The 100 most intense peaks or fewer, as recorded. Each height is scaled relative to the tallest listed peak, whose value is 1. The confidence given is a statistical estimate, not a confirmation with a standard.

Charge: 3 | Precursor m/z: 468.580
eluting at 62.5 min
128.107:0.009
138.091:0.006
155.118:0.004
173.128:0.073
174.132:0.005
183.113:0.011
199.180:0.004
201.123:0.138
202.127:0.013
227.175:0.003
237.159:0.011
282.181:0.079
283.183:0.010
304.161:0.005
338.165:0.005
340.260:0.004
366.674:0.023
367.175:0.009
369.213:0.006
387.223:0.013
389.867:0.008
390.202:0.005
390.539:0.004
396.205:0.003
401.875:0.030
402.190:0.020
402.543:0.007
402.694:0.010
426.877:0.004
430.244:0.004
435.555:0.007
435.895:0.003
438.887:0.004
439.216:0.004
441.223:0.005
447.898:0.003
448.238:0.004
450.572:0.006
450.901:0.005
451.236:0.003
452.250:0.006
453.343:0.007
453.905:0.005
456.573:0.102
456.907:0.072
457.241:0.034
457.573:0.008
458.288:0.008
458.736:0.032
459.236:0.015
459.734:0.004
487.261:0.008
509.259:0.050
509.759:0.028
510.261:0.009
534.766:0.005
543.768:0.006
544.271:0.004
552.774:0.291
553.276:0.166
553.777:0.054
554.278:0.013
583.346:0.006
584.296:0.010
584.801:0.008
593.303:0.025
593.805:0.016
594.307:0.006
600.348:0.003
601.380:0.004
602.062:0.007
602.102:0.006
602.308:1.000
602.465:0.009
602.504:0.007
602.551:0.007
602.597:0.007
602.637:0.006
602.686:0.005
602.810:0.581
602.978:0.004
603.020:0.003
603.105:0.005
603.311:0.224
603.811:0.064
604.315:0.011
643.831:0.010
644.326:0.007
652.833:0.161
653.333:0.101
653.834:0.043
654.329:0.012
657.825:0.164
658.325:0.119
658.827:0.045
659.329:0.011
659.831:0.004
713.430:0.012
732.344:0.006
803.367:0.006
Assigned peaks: y_2 at 304.161, y_3 at 441.223, y_5²⁺ at 338.165, y_6 at 732.344, y_6²⁺ at 366.674, y_7²⁺ at 402.190, y_8²⁺ at 458.736, y_9²⁺ at 509.259, y_10²⁺ at 552.774, y_11²⁺ at 602.308, y_11³⁺ at 401.875, y_12²⁺ at 652.833, y_12³⁺ at 435.555, b_2 at 201.123, b_4 at 387.223, y_10-H2O²⁺ at 543.768, y_11-H2O²⁺ at 593.303, y_12-H2O²⁺ at 643.831, b_2-H2O at 183.113, b_3-H2O at 282.181, b_4-H2O at 369.213, b_6-H2O at 583.346, a_2 at 173.128, a_2+i at 174.132, b_2+i at 202.127, b_3-H2O+i at 283.183, y_6²⁺+i at 367.175, y_7²⁺+i at 402.694, y_8²⁺+i at 459.236, y_8²⁺+2i at 459.734, y_9²⁺+i at 509.759, y_9²⁺+2i at 510.261, y_10-H2O²⁺+i at 544.271, y_10²⁺+i at 553.276, y_10²⁺+2i at 553.777, y_10²⁺+3i at 554.278, y_11-H2O²⁺+i at 593.805, y_11-H2O²⁺+2i at 594.307, y_12²⁺+i at 653.333, y_12²⁺+2i at 653.834
Candidate peptides:
- VTVSTIAGSFHER	0.99
PTMs: none; Elemental formula: C61H98N18O20; Intensity explained: 59%; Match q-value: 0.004; Stretches of unproven order: S9-F10, E12-R13

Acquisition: Recorded for this sample: organism: acid mine drainage microbial community; material: biofilm; time: time point 0; setting: laboratory bioreactor, 40 °C, aerobic. Proteolysis: trypsin. The peptide ions were fragmented by CID; the mass spectrometer was LTQ Orbitrap Velos.